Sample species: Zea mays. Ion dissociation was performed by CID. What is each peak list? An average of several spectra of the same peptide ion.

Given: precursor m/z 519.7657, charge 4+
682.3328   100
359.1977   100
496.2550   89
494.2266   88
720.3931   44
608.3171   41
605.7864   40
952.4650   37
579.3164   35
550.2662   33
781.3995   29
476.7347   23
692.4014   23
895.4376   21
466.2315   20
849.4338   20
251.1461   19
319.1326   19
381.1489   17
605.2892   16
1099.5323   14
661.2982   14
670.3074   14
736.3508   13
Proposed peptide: LHNELLEQFGNVWHPSR
Confidence in the match: secure, 99%
Modifications: none; Elemental formula: C94H138N28O26; Calculated monoisotopic mass: 2075.0337 Da; Bonds covered: 11 of 16; Residues whose order the peaks leave open: L1-H2, N3-E4, P15-R17
Fragment annotation: 251.1461 b2 | 319.1326 internal FGN | 359.1977 y3 | 381.1489 internal HNE | 466.2315 a4 | 476.7347 y8^2+ | 494.2266 b4 | 496.2550 y4 | 550.2662 y9^2+ | 605.2892 y10-H2O^2+ | 605.7864 y10-NH3^2+ | 670.3074 y11-NH3^2+ | 682.3328 y5 | 692.4014 a6 | 720.3931 b6 | 781.3995 y6 | 849.4338 b7 | 895.4376 y7 | 952.4650 y8 | 1099.5323 y9